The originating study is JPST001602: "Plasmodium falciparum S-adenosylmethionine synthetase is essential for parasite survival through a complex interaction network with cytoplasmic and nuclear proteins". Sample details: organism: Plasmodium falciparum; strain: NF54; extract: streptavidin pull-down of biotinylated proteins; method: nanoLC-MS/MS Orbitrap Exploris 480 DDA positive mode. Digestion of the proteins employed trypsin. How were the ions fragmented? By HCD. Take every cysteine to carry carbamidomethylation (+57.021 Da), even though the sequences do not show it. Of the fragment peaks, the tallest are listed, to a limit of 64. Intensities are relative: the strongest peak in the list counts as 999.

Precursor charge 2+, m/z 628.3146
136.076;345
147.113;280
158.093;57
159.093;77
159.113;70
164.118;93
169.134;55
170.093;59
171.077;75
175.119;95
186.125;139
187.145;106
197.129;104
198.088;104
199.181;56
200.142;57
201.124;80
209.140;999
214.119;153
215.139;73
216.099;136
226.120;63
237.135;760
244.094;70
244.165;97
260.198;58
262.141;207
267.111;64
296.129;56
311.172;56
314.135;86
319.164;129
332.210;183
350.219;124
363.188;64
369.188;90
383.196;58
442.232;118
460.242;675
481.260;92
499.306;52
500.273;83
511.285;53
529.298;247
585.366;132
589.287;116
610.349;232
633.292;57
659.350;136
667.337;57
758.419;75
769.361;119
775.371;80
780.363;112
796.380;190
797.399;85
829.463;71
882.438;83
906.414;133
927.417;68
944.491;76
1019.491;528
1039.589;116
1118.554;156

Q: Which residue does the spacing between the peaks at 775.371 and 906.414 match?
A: The match is methionine (M): gap 131.043, residue mass 131.040.

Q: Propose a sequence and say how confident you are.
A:
  HVLMWEPTDK, very high

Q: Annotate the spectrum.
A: 209.140 -> a2, 237.135 -> b2, 460.242 -> y4, 1019.491 -> y8, 147.113 -> y1, 262.141 -> y2, 796.380 -> b6, 332.210 -> b3-H2O, 1118.554 -> y9, 906.414 -> y7, 350.219 -> b3, 442.232 -> y4-H2O, 589.287 -> y5, 481.260 -> b4, 314.135 -> int(PTD), 775.371 -> y6, 159.093 -> Imm-W, 363.188 -> y3, 667.337 -> b5

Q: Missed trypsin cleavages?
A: None were missed.

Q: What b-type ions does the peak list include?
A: b2, b3, b4, b5 and b6.